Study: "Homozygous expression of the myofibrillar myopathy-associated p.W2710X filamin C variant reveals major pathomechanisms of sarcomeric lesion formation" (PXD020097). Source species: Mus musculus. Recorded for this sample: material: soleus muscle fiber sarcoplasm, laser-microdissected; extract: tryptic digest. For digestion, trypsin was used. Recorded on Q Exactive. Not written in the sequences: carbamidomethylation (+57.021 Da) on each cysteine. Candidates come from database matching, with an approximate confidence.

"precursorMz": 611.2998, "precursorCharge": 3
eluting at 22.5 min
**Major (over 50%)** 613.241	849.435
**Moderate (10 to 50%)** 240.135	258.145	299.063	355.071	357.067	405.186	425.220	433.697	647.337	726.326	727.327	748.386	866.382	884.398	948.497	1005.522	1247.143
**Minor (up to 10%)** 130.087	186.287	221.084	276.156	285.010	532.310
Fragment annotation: 276.16 (y2 +EK) | 532.31 (y4 +QK) | 647.34 (y5 +D) | 748.39 (y6 +T) | 849.44 (y7 +T) | 425.22 (y7++) | 948.50 (y8 +V) | 1005.52 (y9 +G) | 613.24 (b6) | 726.33 (b7 +L) | 884.40 (b9 +TG) | 130.09 (y1-NH3) | 258.15 (y2-H2O) | 405.19 (b8-H2O++) | 866.38 (b9-H2O) | 433.70 (b9-H2O++)
ID: M[Oxidation]AHEGALTGVTTDQKEK
Probability: 99%
Close rivals: nothing close
Calculated monoisotopic mass: 1830.8782 Da; Precursor error: -0.3 ppm; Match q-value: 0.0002; Source protein: Titin (Ttn, A2ASS6); Position in protein: 1828-1844; Measured neutral mass: 1830.878 Da; Order not shown by the fragments: M1-A6, Q14-K15, E16-K17